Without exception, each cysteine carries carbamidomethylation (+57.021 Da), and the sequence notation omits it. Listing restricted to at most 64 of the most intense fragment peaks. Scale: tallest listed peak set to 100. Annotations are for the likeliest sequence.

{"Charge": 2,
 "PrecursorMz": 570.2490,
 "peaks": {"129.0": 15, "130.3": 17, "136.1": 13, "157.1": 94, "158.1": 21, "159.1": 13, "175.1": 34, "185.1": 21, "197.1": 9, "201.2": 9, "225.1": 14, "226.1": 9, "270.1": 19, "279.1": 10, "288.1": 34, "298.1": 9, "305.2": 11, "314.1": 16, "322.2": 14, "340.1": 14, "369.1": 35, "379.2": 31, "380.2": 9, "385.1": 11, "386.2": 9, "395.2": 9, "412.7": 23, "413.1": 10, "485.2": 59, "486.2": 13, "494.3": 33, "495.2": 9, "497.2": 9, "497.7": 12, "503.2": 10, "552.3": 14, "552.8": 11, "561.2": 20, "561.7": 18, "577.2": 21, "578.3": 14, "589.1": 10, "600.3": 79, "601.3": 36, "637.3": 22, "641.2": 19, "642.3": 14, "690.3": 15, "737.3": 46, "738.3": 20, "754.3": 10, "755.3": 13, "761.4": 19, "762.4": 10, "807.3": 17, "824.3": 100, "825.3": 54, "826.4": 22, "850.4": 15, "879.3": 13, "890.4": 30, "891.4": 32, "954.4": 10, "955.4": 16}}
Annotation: 136.1 [Imm-Y]; 157.1 [y1-H2O]; 159.1 [Imm-W]; 175.1 [y1]; 288.1 [a2]; 298.1 [b2-H2O]; 322.2 [y2]; 369.1 [y5(2+)]; 385.1 [b3-H2O]; 412.7 [y6(2+)]; 485.2 [y3]; 486.2 [y3 iso1]; 561.2 [precursor-H2O(2+)]; 600.3 [y4]; 601.3 [y4 iso1]; 637.3 [b5-H2O]; 737.3 [y5]; 738.3 [y5 iso1]; 807.3 [y6-NH3]; 824.3 [y6]; 825.3 [y6 iso1]
Putative IDs:
#1 EWSHDYFR (prob. 0.99)
Chemical formula: C53H66N14O15
Backbone bonds with an ion: 6 of 7
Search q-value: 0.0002
Protein: Glucose-6-phosphate 1-dehydrogenase (zwf, Q118F3)
Neutral mass: 1138.483 Da
Order taken from the database: E1-W2

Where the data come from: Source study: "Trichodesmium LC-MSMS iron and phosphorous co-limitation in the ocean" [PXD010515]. Species sampled: Trichodesmium erythraeum IMS101. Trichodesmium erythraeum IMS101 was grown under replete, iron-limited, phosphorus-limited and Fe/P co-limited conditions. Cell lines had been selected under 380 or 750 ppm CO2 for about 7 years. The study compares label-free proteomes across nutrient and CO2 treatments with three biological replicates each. Sample conditions: strain: IMS101. enzyme=trypsin. MS/MS acquired on Orbitrap Fusion. Fragment masses are of low resolution, good to about 0.5 m/z.